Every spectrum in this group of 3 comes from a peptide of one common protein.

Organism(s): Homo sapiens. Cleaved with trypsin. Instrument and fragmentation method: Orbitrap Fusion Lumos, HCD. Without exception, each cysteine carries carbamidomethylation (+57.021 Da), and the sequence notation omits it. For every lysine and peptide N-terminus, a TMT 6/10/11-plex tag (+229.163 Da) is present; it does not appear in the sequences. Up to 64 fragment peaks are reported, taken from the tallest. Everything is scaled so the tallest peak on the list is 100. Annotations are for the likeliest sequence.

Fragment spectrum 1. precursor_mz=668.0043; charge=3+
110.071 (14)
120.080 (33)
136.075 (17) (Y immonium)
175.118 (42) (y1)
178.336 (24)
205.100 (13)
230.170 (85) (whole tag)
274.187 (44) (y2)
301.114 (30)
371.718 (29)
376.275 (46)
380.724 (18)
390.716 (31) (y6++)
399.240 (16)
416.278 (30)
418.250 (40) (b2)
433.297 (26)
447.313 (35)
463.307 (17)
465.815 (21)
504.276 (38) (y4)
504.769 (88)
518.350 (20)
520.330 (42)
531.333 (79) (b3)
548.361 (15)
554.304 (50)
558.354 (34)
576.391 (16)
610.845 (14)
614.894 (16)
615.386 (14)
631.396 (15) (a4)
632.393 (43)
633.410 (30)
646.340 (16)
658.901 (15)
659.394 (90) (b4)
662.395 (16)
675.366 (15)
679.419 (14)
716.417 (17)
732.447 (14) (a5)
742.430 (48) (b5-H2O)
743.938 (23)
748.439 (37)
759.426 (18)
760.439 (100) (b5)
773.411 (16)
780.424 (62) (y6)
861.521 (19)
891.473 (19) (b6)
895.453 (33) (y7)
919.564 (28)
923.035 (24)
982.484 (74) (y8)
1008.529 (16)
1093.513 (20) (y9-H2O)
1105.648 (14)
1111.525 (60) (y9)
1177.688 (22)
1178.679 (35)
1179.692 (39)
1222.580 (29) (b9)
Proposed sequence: STLQTMESDIYTEVR
Assignment confidence: 99%

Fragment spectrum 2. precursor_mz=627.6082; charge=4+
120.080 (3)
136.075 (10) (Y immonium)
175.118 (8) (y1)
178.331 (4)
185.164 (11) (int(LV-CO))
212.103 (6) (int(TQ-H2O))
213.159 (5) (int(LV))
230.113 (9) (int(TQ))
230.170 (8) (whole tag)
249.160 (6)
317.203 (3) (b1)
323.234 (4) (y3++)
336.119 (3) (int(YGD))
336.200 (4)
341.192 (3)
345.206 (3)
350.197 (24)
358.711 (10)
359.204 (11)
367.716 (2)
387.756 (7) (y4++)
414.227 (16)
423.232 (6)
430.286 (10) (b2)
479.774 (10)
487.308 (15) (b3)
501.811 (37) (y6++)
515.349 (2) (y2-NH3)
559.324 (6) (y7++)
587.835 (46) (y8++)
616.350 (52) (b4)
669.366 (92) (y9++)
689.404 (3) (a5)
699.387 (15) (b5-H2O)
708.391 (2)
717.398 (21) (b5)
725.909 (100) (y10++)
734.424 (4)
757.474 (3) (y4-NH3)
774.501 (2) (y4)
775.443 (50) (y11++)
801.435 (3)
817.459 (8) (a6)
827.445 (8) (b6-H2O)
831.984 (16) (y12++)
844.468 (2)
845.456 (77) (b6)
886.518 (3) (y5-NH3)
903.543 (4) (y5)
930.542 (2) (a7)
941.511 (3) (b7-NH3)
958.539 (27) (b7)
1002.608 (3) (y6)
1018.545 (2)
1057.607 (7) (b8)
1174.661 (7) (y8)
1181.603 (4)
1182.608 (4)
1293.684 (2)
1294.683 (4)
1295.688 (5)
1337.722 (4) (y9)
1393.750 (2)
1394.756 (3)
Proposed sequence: SLGETQLVLYGDVEELKR
Assignment confidence: 99%

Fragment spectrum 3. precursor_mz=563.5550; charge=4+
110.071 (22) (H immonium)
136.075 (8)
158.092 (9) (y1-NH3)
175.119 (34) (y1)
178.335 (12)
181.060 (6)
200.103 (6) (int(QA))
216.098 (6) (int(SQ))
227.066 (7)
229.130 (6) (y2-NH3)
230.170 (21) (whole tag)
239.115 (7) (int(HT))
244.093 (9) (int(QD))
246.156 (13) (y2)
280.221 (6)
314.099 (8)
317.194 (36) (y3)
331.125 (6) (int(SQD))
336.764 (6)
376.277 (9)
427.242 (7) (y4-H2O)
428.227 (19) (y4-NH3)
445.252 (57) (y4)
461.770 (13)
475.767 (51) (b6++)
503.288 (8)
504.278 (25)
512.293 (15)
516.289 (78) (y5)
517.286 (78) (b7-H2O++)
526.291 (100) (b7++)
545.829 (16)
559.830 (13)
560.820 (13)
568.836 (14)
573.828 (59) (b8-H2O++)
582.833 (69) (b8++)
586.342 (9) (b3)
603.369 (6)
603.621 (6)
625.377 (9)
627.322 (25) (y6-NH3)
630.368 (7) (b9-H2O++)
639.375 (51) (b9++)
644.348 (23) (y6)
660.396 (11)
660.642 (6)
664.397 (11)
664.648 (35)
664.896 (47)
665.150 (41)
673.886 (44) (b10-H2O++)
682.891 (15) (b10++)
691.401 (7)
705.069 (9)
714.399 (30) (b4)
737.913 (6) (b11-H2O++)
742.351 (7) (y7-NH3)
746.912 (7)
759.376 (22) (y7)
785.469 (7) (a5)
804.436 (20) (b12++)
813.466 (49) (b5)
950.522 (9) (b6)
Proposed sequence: VQEQVHTLLSQDQAQAAR
Assignment confidence: 99%

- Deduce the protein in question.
  Cytoskeleton-associated protein 4 (CKAP4, Q07065).

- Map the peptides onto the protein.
  STLQTMESDIYTEVR (312-326), SLGETQLVLYGDVEELKR (474-491), VQEQVHTLLSQDQAQAAR (506-523).

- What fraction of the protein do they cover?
  The coverage comes to 51 of 602 residues, or 8%.